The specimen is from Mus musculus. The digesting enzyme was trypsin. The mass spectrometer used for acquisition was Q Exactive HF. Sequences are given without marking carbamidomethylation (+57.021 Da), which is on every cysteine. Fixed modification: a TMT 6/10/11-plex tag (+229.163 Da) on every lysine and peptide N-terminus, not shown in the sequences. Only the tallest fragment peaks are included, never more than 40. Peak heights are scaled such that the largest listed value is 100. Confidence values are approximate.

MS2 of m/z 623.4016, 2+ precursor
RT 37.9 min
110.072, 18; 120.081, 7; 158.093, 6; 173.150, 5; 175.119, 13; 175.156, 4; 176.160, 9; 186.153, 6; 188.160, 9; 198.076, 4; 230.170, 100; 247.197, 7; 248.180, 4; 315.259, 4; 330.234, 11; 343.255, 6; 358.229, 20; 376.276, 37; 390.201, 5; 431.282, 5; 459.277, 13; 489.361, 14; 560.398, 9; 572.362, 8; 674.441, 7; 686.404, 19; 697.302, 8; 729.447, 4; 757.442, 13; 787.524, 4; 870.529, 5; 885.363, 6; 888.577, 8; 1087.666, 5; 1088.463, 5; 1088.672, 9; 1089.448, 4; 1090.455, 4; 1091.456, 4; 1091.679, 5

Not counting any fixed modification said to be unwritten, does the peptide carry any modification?
No modification to report.

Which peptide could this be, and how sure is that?
QTLNAIK
Assignment confidence: high

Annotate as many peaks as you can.
376.28: y(1)
489.36: y(2)
560.40: y(3)
674.44: y(4)
787.52: y(5)
888.58: y(6)
358.23: b(1)
459.28: b(2)
572.36: b(3)
686.40: b(4)
757.44: b(5)
870.53: b(6)
330.23: a(1)
431.28: a(2)
729.45: a(5)
230.17: cleaved tag

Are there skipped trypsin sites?
Missed sites: 0.

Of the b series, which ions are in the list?
b1, b2, b3, b4, b5 and b6.

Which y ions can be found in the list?
y1, y2, y3, y4, y5 and y6.

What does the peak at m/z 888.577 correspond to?
m/z 888.577 is labelled y(6), which refers to the last 6 residues (TLNAIK), charge 1+.